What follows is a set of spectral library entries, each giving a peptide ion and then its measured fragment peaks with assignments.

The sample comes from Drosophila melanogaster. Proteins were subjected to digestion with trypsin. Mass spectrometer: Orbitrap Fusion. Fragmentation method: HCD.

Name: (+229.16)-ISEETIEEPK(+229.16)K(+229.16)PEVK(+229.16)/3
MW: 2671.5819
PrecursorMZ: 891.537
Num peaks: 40
156.123 6
173.150 6
176.160 5
186.153 6
230.170 100 cleaved tag
315.259 19 a1
343.254 23 b1
376.275 22 y1
430.286 9 b2
475.344 13 y2
559.329 12 b3
660.377 5 a4
688.372 17 b4
701.439 50 y4
757.008 32 y7(2+)
757.509 35 y7(2+) iso1
789.419 19 b5
821.530 6 y8(2+)
822.031 8 y8(2+) iso1
840.162 5
885.866 10 precursor-NH3(3+)
886.554 6
902.503 10 b6
973.086 7
986.583 6 b11(2+)
987.084 12 b11(2+) iso1
993.618 6
1031.546 18 b7
1058.698 8 y5
1100.131 6
1160.588 20 b8
1165.674 5 y14(2+)
1166.176 14 y14(2+) iso1
1222.718 8
1258.236 17
1259.740 49
1355.883 5
1357.890 10
1358.892 10
1514.011 5
Match confidence: 0.99

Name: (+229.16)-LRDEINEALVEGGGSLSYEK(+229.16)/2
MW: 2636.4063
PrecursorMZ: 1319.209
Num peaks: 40
173.390 8
175.119 12
176.159 12
188.160 8
230.170 100 cleaved tag
317.202 9
343.253 12 b1
376.275 52 y1
505.317 24 y2
597.355 10 b3-NH3
609.307 11
614.381 23 b3
668.381 14 y3
715.429 7 a4
722.392 7
726.398 10 b4-NH3
743.425 8 b4
755.414 15 y4
756.415 17 b11(2+)
868.498 7 y5
1010.530 15
1012.551 8 y7
1070.573 7
1072.600 9
1082.567 7 b7-NH3
1083.570 9 b7-NH3 iso1
1086.589 17
1099.594 12 b7
1100.597 15 b7 iso1
1126.593 18 y9
1127.595 20 y9 iso1
1171.635 7
1256.638 10
1257.727 7
1267.693 7
1298.669 8
1311.207 22
1355.709 7
1355.787 10
1512.824 14
Match confidence: 0.99

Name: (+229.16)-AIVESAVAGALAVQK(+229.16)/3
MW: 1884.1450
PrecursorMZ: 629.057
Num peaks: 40
143.118 6 internal AV-CO
171.113 6 internal AV
185.129 6 internal AL
228.134 9 internal VQ
230.170 24 cleaved tag
242.150 5 internal AVA
301.207 7 b1
356.216 18
365.221 7
376.276 59 y1
391.734 41
400.739 23
414.291 15 b2
450.274 44
485.792 25
486.324 6 y2-H2O
487.308 18 y2-NH3
500.306 6
504.334 90 y2
513.360 20 b3
514.303 21
514.804 23
603.403 72 y3
642.403 23 b4
674.440 63 y4
706.361 10
711.424 27 b5-H2O
729.435 30 b5
772.477 5 a6
782.461 23 b6-H2O
787.524 17 y5
800.472 100 b6
899.540 24 b7
915.583 11 y7
970.578 8 b8
986.620 5 y8
1027.599 12 b9
1028.602 12 b9 iso1
1098.636 13 b10
1099.639 14 b10 iso1
Match confidence: 0.99